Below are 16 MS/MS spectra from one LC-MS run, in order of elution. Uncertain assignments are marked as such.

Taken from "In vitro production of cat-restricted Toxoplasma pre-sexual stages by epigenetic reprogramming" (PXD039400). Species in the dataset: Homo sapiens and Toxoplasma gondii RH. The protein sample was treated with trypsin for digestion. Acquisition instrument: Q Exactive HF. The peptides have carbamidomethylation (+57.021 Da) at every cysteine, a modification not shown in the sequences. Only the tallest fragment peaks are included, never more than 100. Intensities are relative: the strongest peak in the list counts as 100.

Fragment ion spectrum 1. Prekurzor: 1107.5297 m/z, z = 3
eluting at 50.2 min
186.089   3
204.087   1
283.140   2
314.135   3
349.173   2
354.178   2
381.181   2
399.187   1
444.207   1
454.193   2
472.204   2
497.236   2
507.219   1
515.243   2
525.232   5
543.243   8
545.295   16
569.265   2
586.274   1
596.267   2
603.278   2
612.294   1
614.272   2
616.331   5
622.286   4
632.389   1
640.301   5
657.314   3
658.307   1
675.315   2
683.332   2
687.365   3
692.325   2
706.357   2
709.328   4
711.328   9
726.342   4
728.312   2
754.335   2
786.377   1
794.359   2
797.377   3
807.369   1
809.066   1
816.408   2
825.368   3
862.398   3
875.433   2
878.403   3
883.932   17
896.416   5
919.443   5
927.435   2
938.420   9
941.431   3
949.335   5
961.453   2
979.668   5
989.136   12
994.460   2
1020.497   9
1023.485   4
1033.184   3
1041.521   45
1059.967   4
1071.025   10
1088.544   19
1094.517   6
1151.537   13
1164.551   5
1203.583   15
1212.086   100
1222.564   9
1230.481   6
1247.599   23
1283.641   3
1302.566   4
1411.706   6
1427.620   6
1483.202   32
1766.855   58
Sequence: GQPAPDTSAAPNATTTAPEEGANKPQEAAPVSDK isolated at M+2
Posterior probability: 0.99
Modifications: none
Cleavages seen: 18 of 33
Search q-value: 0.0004
Annotation:
y(3)+ +SDK: 349.173
y(5)+ +PV: 545.295
y(6)+ +A: 616.331
y(7)+ +A: 687.365
y(8)+ +E: 816.408
y(10)+ +PQ: 1041.521
y(12)+ +NK: 1283.641
y(14)+ +GA: 1411.706
y(14)++: 706.357
y(17)+ +PEE: 1766.855
y(17)++: 883.932
y(18)++ +A: 919.443
y(20)++ +TT: 1020.497
y(21)++ +T: 1071.025
y(24)++ +PNA: 1212.086
y(25)++ +A: 1247.599
y(30)++: 1483.202
b(2)+ +GQ: 186.089
b(3)+ +P: 283.140
b(4)+ +A: 354.178
b(8)+: 754.335
b(9)+ +A: 825.368
b(10)+ +A: 896.416
y(9)-NH3+: 927.435
y(17)-NH3++: 875.433
y(19)-NH3++: 961.453
y(24)-NH3++: 1203.583
b(9)-H2O+: 807.369
b(10)-H2O+: 878.403
a(8)+: 726.342
a(9)+: 797.377
int(PDT): 314.135
int(TAPE): 399.187
int(PDTSA): 472.204
int(PQEAA): 497.236
int(PDTSAA): 543.243

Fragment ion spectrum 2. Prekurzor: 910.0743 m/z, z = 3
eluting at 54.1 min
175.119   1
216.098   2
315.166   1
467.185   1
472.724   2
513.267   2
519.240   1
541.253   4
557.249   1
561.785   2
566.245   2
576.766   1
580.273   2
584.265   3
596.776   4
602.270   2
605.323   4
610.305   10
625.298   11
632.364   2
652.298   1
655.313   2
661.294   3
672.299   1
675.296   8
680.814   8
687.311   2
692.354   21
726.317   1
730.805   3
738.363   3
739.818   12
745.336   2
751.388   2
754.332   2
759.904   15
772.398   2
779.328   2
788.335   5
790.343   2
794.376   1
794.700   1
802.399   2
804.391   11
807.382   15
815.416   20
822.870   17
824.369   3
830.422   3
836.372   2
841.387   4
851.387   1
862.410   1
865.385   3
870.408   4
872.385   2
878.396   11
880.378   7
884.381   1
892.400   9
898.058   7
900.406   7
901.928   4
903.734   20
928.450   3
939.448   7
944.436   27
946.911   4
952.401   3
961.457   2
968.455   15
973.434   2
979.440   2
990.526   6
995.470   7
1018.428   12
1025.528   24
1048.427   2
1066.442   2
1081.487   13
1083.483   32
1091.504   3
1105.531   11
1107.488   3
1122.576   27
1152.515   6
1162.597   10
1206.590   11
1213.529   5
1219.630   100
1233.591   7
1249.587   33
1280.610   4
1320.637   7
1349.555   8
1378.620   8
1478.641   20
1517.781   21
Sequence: NQQGARPTDDHEEPAHHDSPFWR isolated at M+1
Posterior probability: 0.99
Modifications: none
Cleavages seen: 12 of 22
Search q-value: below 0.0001
Annotation:
y(1)+ +R: 175.119
y(4)+ +PFW: 605.323
y(5)+ +S: 692.354
y(6)+ +D: 807.382
y(7)+ +H: 944.436
y(7)++: 472.724
y(8)+ +H: 1081.487
y(8)++: 541.253
y(9)+ +A: 1152.515
y(9)++: 576.766
y(10)+ +P: 1249.587
y(10)++: 625.298
y(11)+ +E: 1378.620
y(12)++ +E: 754.332
y(13)++ +H: 822.870
y(14)++ +D: 880.378
b(9)+: 968.455
b(10)+ +D: 1083.483
b(12)++ +HE: 675.296
b(13)+ +E: 1478.641
b(13)++: 739.818
b(14)++ +P: 788.335
b(16)++ +AH: 892.400
b(18)++ +HD: 1018.428
y(6)-NH3+: 790.343
y(11)-H2O++: 680.814
y(12)-H2O++: 745.336
b(10)-NH3+: 1066.442
b(11)-NH3++: 602.270
b(13)-H2O++: 730.805
b(14)-H2O++: 779.328
b(17)-NH3++: 952.401
precursor-H2O+++: 903.734

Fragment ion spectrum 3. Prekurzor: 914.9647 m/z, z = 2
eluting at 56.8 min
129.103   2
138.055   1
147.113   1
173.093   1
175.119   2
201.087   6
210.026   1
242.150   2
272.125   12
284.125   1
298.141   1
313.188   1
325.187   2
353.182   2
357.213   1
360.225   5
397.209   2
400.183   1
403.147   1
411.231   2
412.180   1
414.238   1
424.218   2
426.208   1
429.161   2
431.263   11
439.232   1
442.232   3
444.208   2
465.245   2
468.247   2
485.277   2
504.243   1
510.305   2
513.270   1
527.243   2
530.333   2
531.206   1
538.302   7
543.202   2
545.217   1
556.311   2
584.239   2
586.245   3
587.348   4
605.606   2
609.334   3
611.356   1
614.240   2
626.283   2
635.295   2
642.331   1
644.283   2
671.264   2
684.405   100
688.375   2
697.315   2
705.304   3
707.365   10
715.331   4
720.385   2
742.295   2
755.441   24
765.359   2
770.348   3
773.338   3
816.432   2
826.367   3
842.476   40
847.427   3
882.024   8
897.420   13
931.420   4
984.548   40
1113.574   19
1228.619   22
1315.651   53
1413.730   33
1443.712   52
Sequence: AEALGASDEAASAPGVAGGVK isolated at M+1
Posterior probability: 0.99
Modifications: none
Cleavages seen: 16 of 20
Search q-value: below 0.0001
Annotation:
y(1)+ +K: 147.113
y(4)+ +GGV: 360.225
y(5)+ +A: 431.263
y(6)+ +V: 530.333
y(7)+ +G: 587.348
y(8)+ +P: 684.405
y(9)+ +A: 755.441
y(10)+ +S: 842.476
y(12)+ +AA: 984.548
y(14)+ +DE: 1228.619
y(15)+ +S: 1315.651
y(17)+ +GA: 1443.712
b(2)+ +AE: 201.087
b(3)+ +A: 272.125
b(5)+ +LG: 442.232
b(6)+ +A: 513.270
b(8)+ +SD: 715.331
y(1)-H2O+: 129.103
y(5)-NH3+: 414.238
b(5)-H2O+: 424.218
b(8)-H2O+: 697.315
b(9)-H2O+: 826.367
a(2)+: 173.093
int(ALG): 242.150
int(ALGA): 313.188
int(APGV): 325.187
int(ASDE): 403.147
int(PGVAGG): 439.232

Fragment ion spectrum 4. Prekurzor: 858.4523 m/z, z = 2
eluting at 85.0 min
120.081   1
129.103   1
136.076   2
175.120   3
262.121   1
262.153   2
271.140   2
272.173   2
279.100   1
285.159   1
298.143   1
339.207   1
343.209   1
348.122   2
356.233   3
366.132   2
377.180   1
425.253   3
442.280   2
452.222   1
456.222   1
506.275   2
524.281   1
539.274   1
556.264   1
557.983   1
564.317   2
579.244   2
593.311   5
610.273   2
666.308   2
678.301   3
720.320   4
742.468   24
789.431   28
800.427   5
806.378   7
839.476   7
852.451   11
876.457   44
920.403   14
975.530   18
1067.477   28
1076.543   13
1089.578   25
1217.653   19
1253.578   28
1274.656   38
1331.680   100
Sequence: GVGGIGGGANVSPVSYAPR isolated at M+1
Posterior probability: 0.99
Modifications: none
Cleavages seen: 12 of 18
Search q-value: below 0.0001
Annotation:
y(1)+ +R: 175.120
y(2)+ +P: 272.173
y(3)+ +A: 343.209
y(4)+ +Y: 506.275
y(5)+ +S: 593.311
y(7)+ +PV: 789.431
y(8)+ +S: 876.457
y(9)+ +V: 975.530
y(10)+ +N: 1089.578
y(13)+ +GGA: 1274.656
y(14)+ +G: 1331.680
b(4)+: 271.140
a(2)+: 129.103
int(ANV): 285.159
imm Y: 136.076

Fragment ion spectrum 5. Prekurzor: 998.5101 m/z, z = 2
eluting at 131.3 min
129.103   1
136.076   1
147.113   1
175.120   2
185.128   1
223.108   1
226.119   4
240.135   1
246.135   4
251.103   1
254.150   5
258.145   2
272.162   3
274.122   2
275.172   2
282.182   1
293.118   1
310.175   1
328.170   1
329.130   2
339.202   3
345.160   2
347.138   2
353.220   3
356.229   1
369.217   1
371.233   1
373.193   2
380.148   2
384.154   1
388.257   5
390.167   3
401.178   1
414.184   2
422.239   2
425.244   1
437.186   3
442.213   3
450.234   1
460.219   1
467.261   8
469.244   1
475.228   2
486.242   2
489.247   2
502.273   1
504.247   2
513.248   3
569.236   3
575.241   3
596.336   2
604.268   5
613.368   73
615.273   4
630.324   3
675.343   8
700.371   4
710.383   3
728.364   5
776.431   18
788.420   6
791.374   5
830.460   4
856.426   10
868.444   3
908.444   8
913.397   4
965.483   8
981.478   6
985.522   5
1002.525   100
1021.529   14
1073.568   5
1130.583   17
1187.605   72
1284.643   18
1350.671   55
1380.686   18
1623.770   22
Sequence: LASVCLYGGAPEYPQLQK isolated at M+2
Posterior probability: 0.99
Modifications: only the fixed ones
Cleavages seen: 13 of 17
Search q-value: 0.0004
Annotation:
y(1)+ +K: 147.113
y(2)+ +Q: 275.172
y(3)+ +L: 388.257
y(5)+ +PQ: 613.368
y(6)+ +Y: 776.431
y(8)+ +PE: 1002.525
y(9)+ +A: 1073.568
y(10)+ +G: 1130.583
y(11)+ +G: 1187.605
y(12)+ +Y: 1350.671
y(14)+ +CL: 1623.770
b(2)+ +LA: 185.128
b(3)+ +S: 272.162
b(4)+ +V: 371.233
y(1)-H2O+: 129.103
y(2)-NH3+: 258.145
y(5)-NH3+: 596.336
b(3)-H2O+: 254.150
b(4)-H2O+: 353.220
b(5)-H2O+: 513.248
int(PQ): 226.119
int(CL): 274.122
int(SVC-H2O): 329.130
int(PQL): 339.202
int(SVC): 347.138
int(VCL): 373.193
int(PEY): 390.167
int(CLY): 437.186
int(PQLQ): 467.261
int(PEYPQL): 728.364
imm Y: 136.076

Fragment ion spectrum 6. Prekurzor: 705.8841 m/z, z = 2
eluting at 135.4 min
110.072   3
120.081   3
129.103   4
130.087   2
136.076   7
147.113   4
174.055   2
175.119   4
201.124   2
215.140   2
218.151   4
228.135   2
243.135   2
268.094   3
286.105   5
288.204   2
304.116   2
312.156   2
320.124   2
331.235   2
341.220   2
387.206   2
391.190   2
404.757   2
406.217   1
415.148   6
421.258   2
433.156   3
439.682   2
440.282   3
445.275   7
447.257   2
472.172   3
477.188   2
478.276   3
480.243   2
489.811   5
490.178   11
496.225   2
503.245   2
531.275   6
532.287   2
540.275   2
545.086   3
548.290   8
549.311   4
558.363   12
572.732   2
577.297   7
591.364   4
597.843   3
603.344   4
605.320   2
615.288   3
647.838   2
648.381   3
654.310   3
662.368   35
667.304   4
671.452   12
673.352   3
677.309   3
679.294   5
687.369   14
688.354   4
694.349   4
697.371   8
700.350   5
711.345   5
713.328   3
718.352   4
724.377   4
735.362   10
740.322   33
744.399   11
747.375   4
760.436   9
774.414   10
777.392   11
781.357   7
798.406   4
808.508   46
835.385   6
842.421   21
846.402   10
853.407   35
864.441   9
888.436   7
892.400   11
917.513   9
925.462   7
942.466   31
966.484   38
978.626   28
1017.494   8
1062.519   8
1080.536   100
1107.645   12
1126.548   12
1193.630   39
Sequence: [Formyl]-STSEGIHLINLAK
Posterior probability: 0.80
Lower-ranked matches: S[Formyl]TSEGIHLINLAK (0.05); anything else (0.15)
Annotation under the best match:
y(1)+ +K: 147.113
y(2)+ +A: 218.151
y(3)+ +L: 331.235
y(4)+ +N: 445.275
y(5)+ +I: 558.363
y(6)+ +L: 671.452
y(7)+ +H: 808.508
y(7)++: 404.757
y(9)+ +GI: 978.626
y(9)++: 489.811
y(10)+ +E: 1107.645
y(11)++ +S: 597.843
y(12)++ +T: 648.381
b(3)+ +[Formyl]-STS: 304.116
b(4)+ +E: 433.156
b(5)+ +G: 490.178
b(7)+ +IH: 740.322
b(8)+ +L: 853.407
b(9)+ +I: 966.484
b(10)+ +N: 1080.536
b(11)+ +L: 1193.630
y(1)-H2O+: 129.103
y(1)-NH3+: 130.087
y(2)-NH3+: 201.124
b(3)-H2O+: 286.105
b(4)-H2O+: 415.148
b(5)-H2O+: 472.172
b(8)-H2O+: 835.385
b(10)-H2O+: 1062.519
precursor-NH3++: 697.371
int(IN): 228.135
int(LIN): 341.220
int(GIHL): 421.258
int(HLIN): 478.276
imm H: 110.072

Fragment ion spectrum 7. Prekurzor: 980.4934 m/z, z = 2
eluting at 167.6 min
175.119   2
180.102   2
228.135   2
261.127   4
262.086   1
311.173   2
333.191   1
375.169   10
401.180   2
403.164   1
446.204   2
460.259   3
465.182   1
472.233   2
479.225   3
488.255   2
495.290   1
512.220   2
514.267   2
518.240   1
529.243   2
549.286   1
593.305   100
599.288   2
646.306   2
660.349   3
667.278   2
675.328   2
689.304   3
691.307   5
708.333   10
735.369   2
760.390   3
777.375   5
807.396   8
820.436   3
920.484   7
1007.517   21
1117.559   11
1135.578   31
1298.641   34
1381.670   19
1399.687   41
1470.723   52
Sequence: LM[Oxidation]NLATYQSLVDPYTGR isolated at M+2
Posterior probability: 0.99
Modifications: oxidation on M2
Cleavages seen: 13 of 16
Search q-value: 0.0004
Annotation:
y(1)+ +R: 175.119
y(3)+ +TG: 333.191
y(5)+ +PY: 593.305
y(6)+ +D: 708.333
y(7)+ +V: 807.396
y(8)+ +L: 920.484
y(9)+ +S: 1007.517
y(10)+ +Q: 1135.578
y(11)+ +Y: 1298.641
y(12)+ +T: 1399.687
y(13)+ +A: 1470.723
b(2)+ +LM[Oxidation]: 261.127
b(3)+ +N: 375.169
b(4)+ +L: 488.255
y(4)-NH3+: 479.225
y(6)-NH3+: 691.307
y(10)-H2O+: 1117.559
y(12)-H2O+: 1381.670
b(3)-CH4SO+: 311.173
b(5)-CH4SO+: 495.290
a(4)+: 460.259
int(NL): 228.135
int(M[Oxidation]N): 262.086
int(M[Oxidation]NLA): 446.204

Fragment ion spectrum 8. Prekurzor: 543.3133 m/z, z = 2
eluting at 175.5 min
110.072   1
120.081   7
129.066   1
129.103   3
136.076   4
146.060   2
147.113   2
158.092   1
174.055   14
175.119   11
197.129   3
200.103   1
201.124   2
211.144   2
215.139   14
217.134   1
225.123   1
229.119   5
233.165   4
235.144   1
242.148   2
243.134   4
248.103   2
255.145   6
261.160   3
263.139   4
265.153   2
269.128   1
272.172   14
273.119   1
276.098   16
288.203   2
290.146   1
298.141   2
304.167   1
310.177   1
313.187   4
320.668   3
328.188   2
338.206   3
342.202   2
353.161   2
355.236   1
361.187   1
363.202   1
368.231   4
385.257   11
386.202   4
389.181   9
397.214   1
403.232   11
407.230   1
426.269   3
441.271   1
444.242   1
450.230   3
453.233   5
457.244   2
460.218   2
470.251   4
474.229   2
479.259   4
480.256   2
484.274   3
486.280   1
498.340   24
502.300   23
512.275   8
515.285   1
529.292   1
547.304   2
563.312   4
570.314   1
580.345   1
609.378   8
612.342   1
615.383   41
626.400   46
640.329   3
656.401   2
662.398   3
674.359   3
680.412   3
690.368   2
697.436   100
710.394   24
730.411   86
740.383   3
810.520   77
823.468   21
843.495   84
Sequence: GW[Dioxidation]LAQLLPR
Posterior probability: 0.90
Modifications: dioxidation on W2
Cleavages seen: 7 of 8
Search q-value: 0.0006
Annotation:
y(1)+ +R: 175.119
y(2)+ +P: 272.172
y(3)+ +L: 385.257
y(4)+ +L: 498.340
y(5)+ +Q: 626.400
y(6)+ +A: 697.436
y(7)+ +L: 810.520
b(2)+ +GW[Dioxidation]: 276.098
b(3)+ +L: 389.181
b(4)+ +A: 460.218
y(1)-NH3+: 158.092
y(2)-NH3+: 255.145
y(3)-NH3+: 368.231
y(5)-NH3+: 609.378
y(6)-NH3+: 680.412
a(2)+: 248.103
a(3)+: 361.187
int(AQ): 200.103
int(LP): 211.144
int(QL): 242.148
int(LAQ): 313.187
int(QLL): 355.236
int(LAQL): 426.269

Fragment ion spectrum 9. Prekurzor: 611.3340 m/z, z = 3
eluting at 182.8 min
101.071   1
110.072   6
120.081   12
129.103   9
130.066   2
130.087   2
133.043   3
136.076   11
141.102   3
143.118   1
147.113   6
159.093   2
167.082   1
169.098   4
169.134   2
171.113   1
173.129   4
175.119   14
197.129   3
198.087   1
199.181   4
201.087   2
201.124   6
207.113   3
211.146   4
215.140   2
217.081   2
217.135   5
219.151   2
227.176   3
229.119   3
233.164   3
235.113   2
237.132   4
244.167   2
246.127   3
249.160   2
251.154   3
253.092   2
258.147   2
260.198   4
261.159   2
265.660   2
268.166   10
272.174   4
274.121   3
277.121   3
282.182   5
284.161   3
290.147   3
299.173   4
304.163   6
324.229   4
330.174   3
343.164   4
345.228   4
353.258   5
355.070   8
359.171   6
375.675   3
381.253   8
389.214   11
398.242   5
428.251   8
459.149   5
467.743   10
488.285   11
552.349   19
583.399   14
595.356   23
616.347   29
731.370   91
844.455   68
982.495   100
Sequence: LGQVSIVGACLDQVVDR isolated at M+3
Posterior probability: 0.90
Modifications: only the fixed ones
Cleavages seen: 10 of 16
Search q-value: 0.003
Annotation:
y(1)+ +R: 175.119
y(2)+ +D: 290.147
y(3)+ +V: 389.214
y(4)+ +V: 488.285
y(5)+ +Q: 616.347
y(6)+ +D: 731.370
y(7)+ +L: 844.455
b(2)+ +LG: 171.113
b(3)+ +Q: 299.173
b(4)+ +V: 398.242
a(2)+: 143.118
int(DQV): 343.164
int(QVSI): 428.251
imm Q: 101.071
imm C(cam): 133.043

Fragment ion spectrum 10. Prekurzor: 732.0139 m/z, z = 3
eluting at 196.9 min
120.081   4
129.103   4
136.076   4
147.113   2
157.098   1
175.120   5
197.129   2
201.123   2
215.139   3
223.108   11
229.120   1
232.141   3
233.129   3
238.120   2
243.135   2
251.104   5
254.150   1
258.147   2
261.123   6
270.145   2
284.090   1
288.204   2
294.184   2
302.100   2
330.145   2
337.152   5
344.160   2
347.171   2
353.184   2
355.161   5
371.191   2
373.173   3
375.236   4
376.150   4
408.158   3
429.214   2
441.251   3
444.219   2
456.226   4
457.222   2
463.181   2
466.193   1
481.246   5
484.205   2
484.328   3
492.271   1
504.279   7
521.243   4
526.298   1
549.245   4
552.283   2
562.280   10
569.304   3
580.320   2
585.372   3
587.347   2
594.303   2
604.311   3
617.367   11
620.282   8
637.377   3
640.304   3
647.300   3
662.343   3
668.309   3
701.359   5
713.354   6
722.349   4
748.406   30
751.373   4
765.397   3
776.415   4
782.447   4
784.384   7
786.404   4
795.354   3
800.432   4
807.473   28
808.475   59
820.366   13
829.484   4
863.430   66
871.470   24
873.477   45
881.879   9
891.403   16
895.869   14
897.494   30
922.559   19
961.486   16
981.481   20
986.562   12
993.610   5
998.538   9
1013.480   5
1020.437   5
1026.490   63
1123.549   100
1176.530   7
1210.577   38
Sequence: EMLLTAQTEGVEAAEAMADGR isolated at M+1
Posterior probability: 0.60
Lower-ranked matches: anything else (0.40)
Annotation:
y(1)+ +R: 175.120
y(2)+ +G: 232.141
y(3)+ +D: 347.171
y(5)+ +MA: 549.245
y(6)+ +A: 620.282
y(8)+ +AE: 820.366
y(9)+ +A: 891.403
y(10)+ +E: 1020.437
y(12)+ +GV: 1176.530
y(3)-NH3+: 330.145

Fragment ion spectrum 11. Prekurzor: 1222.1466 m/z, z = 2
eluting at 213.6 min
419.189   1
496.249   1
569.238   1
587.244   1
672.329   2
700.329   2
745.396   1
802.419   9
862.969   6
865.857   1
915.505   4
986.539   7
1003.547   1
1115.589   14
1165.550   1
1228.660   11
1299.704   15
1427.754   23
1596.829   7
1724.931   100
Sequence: ITTESWPTVQAIEALGGSGGRPSK isolated at M+1
Posterior probability: 0.90
Modifications: none
Cleavages seen: 9 of 23
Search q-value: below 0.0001
Annotation:
y(8)+: 745.396
y(9)+ +G: 802.419
y(10)+ +L: 915.505
y(11)+ +A: 986.539
y(12)+ +E: 1115.589
y(13)+ +I: 1228.660
y(14)+ +A: 1299.704
y(15)+ +Q: 1427.754
y(18)+ +PTV: 1724.931
y(18)++: 862.969
b(6)-H2O+: 700.329

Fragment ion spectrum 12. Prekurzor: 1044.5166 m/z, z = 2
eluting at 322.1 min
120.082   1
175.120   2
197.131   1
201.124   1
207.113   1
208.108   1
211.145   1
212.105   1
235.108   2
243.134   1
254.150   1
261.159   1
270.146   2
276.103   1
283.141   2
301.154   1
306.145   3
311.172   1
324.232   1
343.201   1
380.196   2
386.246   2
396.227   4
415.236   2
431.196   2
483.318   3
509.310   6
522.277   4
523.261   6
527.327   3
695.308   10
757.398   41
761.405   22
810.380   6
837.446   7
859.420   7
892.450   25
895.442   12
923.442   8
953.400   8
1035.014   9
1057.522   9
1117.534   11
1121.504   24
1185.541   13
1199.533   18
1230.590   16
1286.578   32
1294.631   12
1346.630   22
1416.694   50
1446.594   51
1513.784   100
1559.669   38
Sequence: LSAAALLCSFVEEGDSNFR isolated at M+2
Posterior probability: 0.90
Modifications: only the fixed ones
Cleavages seen: 10 of 18
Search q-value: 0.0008
Annotation:
y(1)+ +R: 175.120
y(4)+ +SNF: 523.261
y(6)+ +GD: 695.308
y(8)+ +EE: 953.400
y(10)+ +FV: 1199.533
y(11)+ +S: 1286.578
y(12)+ +C: 1446.594
y(13)+ +L: 1559.669
b(2)+ +LS: 201.124
b(4)+ +AA: 343.201
b(6)+ +AL: 527.327
b(3)-H2O+: 254.150
b(5)-H2O+: 396.227
b(6)-H2O+: 509.310
int(SAAA): 301.154
imm F: 120.082

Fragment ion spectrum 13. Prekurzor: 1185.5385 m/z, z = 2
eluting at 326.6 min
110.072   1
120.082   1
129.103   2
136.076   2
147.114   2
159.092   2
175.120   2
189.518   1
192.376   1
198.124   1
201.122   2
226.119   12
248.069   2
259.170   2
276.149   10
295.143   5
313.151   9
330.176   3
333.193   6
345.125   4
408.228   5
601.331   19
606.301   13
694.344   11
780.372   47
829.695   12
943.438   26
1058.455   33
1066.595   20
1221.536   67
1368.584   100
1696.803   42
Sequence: CSPQSLTNIFYDYSSSWWK isolated at M+1
Posterior probability: 0.98
Modifications: only the fixed ones
Cleavages seen: 10 of 18
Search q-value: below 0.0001
Annotation:
y(1)+ +K: 147.114
y(2)+ +W: 333.193
y(4)+ +SW: 606.301
y(6)+ +SS: 780.372
y(7)+ +Y: 943.438
y(8)+ +D: 1058.455
y(9)+ +Y: 1221.536
y(10)+ +F: 1368.584
b(2)+ +CS: 248.069
b(3)+ +P: 345.125
y(1)-H2O+: 129.103
int(PQ-CO): 198.124
int(SL): 201.122
int(PQ): 226.119
int(SPQ-H2O): 295.143
int(SPQ): 313.151
imm F: 120.082
imm Y: 136.076
imm W: 159.092

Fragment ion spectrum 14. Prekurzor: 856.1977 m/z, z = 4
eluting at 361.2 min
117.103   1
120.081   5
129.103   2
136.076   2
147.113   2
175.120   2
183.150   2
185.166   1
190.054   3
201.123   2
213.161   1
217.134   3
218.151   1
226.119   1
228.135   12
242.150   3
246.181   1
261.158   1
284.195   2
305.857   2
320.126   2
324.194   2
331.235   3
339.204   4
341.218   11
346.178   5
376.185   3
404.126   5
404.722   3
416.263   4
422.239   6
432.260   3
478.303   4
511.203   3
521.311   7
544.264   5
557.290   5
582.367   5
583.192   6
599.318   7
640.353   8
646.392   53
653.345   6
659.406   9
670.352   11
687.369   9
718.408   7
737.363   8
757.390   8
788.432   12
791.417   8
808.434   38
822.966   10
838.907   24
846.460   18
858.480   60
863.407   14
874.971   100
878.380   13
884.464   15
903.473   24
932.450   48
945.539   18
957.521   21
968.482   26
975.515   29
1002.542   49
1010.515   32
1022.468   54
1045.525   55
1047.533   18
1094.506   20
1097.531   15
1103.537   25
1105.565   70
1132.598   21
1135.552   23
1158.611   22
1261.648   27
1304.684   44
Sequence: RVVEDAFDLLLEAASLHSEILECPASHVAAR isolated at M+3
Posterior probability: 0.90
Modifications: only the fixed ones
Cleavages seen: 13 of 30
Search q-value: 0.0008
Annotation:
y(1)+ +R: 175.120
y(4)+ +VAA: 416.263
y(6)+ +SH: 640.353
y(8)+ +PA: 808.434
y(8)++: 404.722
y(9)+ +C: 968.482
y(10)+ +E: 1097.531
y(15)++: 838.907
b(5)+: 599.318
b(6)+ +A: 670.352
b(8)+ +FD: 932.450
b(9)+ +L: 1045.525
b(10)+ +L: 1158.611
b(24)+++: 903.473
y(8)-NH3+: 791.417
y(12)-H2O++: 653.345
b(18)-NH3++: 975.515
int(VAA): 242.150
int(FDL): 376.185
imm F: 120.081

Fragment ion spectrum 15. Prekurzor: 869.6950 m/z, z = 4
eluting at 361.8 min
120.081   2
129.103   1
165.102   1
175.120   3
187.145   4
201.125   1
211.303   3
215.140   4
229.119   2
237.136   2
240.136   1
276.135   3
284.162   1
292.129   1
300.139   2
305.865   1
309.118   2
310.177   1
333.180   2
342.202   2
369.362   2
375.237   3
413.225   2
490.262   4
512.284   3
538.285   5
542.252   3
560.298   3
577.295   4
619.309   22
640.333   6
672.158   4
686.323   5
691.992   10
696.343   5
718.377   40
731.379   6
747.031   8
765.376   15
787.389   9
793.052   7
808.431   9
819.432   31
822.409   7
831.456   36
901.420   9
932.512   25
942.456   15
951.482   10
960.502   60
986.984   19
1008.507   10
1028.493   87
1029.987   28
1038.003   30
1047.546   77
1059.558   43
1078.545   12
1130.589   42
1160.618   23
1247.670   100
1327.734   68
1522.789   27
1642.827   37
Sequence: HVQFFQNEKEEILSN[Deamidated]GATISAAVELVEDSIR isolated at M+1
Posterior probability: 0.85
Lower-ranked matches: anything else (0.15)
Modifications: deamidation on N15
Cleavages seen: 17 of 30
Annotation:
y(1)+ +R: 175.120
y(3)+ +SI: 375.237
y(4)+ +D: 490.262
y(5)+ +E: 619.309
y(6)+ +V: 718.377
y(7)+ +L: 831.456
y(8)+ +E: 960.502
y(9)+ +V: 1059.558
y(10)+ +A: 1130.589
b(2)+ +HV: 237.136
b(6)+: 787.389
b(7)+ +N: 901.420
b(12)++: 765.376
b(13)+ +L: 1642.827
b(14)+++ +S: 577.295
b(17)++ +N[Deamidated]GA: 986.984
b(18)+++ +T: 691.992
b(16)-H2O++: 942.456
b(18)-H2O++: 1028.493
int(TI-CO): 187.145
int(LS): 201.125
int(TI): 215.140
int(VE): 229.119
int(QF): 276.135
int(VEL): 342.202
imm F: 120.081

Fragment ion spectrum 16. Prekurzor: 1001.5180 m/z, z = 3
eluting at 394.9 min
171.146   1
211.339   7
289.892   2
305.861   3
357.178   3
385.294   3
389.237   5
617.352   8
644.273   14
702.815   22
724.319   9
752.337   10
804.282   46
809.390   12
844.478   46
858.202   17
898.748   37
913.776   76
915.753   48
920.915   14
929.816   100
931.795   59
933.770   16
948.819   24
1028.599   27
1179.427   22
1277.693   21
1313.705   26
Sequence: TQDEEVGDGSTSVVVLAGEVLAGAVDLLEK isolated at M+2
Posterior probability: 0.60
Lower-ranked matches: anything else (0.40)
Annotation:
y(3)+ +LEK: 389.237
y(5)+ +DL: 617.352
y(8)+ +GAV: 844.478
y(10)+ +LA: 1028.599